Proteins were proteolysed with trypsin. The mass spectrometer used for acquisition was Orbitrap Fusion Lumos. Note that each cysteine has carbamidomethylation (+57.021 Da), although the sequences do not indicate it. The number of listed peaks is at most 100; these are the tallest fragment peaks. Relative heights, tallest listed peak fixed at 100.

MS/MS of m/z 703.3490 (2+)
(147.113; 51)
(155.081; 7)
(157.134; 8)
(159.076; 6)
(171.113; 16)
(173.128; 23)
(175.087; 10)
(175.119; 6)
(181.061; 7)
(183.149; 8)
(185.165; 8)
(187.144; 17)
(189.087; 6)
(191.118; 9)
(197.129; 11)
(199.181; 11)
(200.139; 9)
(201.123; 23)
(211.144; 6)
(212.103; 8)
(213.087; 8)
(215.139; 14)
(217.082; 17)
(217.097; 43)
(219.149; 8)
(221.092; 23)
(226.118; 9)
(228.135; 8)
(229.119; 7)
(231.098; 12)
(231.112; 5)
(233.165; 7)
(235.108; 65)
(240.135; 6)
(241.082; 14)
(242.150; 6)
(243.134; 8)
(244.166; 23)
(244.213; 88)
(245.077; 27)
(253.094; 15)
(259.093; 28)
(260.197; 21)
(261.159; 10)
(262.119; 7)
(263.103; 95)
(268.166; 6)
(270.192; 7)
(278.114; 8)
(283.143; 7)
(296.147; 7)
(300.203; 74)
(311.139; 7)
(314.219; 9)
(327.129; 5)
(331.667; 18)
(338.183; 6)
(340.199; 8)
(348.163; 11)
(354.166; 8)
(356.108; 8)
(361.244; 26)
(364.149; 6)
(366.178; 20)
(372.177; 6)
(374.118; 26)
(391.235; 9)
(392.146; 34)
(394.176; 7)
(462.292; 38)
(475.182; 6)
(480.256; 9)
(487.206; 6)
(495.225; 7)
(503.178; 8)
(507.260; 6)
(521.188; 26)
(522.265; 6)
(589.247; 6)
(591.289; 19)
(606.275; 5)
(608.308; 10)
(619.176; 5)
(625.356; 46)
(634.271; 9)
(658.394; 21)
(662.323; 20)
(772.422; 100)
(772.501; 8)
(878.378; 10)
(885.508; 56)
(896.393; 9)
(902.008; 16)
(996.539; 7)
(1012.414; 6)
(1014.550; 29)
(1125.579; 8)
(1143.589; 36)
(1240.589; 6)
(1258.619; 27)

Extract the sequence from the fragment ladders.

The neutral mass is 1404.683 Da for the 2+ precursor at m/z 703.3490.

y series, read from the C-terminus, beginning at water plus a proton (19.018):
y1 147.113: +128.095 = K
y2 260.197: +113.084 = L/I
y3 361.244: +101.047 = T
y4 462.292: +101.048 = T
y5 625.356: +163.064 = Y
y6 772.422: +147.066 = F
y7 885.508: +113.086 = L/I
y8 1014.550: +129.042 = E
y9 1143.589: +129.039 = E
y10 1258.619: +115.030 = D
Step from the final y ion to the whole peptide (MH+): 147.07 = F

b ions, from the N-terminus, starting at a proton (1.007):
b2 263.103: +262.096 = a gap consistent with D + F, or M + M
b3 392.146: +129.043 = E
b4 521.188: +129.042 = E
b5 634.271: +113.083 = L/I

The peptide comes out as FDEEIFYTTLK, calculated mass 1404.681 Da. Note that the steps do not separate L from I.

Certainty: 99%
Annotation: y1 = 147.113; y2 = 260.197; y3 = 361.244; y4 = 462.292; y5 = 625.356; y6 = 772.422; y7 = 885.508; y8 = 1014.550; y9 = 1143.589; y10 = 1258.619; b2 = 263.103; b3 = 392.146; b4 = 521.188; b5 = 634.271; y8-H2O = 996.539; y9-H2O = 1125.579; b4-H2O = 503.178; a2 = 235.108; a3 = 364.149; a5 = 606.275; TL-CO internal = 187.144; TL-H2O internal = 197.129; TL internal = 215.139; DE-CO internal = 217.082; EE-CO internal = 231.098; IF-CO internal = 233.165; EE-H2O internal = 241.082; EI internal = 243.134; DE internal = 245.077; EE internal = 259.093; IF internal = 261.159; FY-CO internal = 283.143; FY internal = 311.139; EEI-H2O internal = 354.166; DEE-H2O internal = 356.108; EEI internal = 372.177; DEE internal = 374.118; DEEI internal = 487.206